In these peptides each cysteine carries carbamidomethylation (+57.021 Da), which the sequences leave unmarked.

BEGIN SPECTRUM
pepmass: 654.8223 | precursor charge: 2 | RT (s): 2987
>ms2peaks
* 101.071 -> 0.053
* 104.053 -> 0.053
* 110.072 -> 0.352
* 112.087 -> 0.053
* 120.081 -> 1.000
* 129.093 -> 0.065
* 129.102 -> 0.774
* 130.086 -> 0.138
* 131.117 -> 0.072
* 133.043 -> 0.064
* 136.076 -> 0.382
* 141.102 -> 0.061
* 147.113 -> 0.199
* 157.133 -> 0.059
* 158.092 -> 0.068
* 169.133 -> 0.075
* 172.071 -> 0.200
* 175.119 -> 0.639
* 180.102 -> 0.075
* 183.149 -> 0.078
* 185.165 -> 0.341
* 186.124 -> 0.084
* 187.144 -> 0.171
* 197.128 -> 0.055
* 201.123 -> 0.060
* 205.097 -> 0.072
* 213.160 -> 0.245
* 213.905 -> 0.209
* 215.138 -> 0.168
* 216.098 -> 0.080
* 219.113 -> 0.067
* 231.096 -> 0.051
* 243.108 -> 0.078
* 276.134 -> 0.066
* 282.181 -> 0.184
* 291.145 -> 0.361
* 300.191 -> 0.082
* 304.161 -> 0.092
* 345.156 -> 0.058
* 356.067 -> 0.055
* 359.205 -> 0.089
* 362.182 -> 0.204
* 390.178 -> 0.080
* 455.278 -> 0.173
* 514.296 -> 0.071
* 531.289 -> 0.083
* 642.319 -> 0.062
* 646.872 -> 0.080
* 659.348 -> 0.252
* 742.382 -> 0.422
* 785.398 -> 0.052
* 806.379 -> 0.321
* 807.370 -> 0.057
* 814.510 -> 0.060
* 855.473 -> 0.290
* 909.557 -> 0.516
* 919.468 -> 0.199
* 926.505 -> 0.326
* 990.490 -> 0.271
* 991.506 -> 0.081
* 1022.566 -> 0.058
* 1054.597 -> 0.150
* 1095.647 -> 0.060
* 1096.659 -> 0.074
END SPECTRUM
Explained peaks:
175.119	y1
304.161	y2
531.289	y4
659.348	y5
806.379	y6
919.468	y7
990.490	y8
172.071	b3
390.178	b5
158.092	y1-NH3
642.319	y5-NH3
742.382	y6-CH4SO
855.473	y7-CH4SO
926.505	y8-CH4SO
362.182	a5
276.134	GFA internal
101.071	Imm-Q
104.053	Imm-M
112.087	Imm-R-NH3
120.081	Imm-F
Proposed sequence: GGGFALM(ox)QNIER (99%)
Precursor mass error: +0.6 ppm; Cleavages seen: 8 of 11; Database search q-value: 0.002; Species: Dreissena polymorpha; Order not fixed by the main ion series: N9-I10

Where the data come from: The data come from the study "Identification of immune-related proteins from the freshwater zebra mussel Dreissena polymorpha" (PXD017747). Organism(s): Dreissena polymorpha. Peptides were generated by digestion with trypsin. Measured on Q Exactive HF.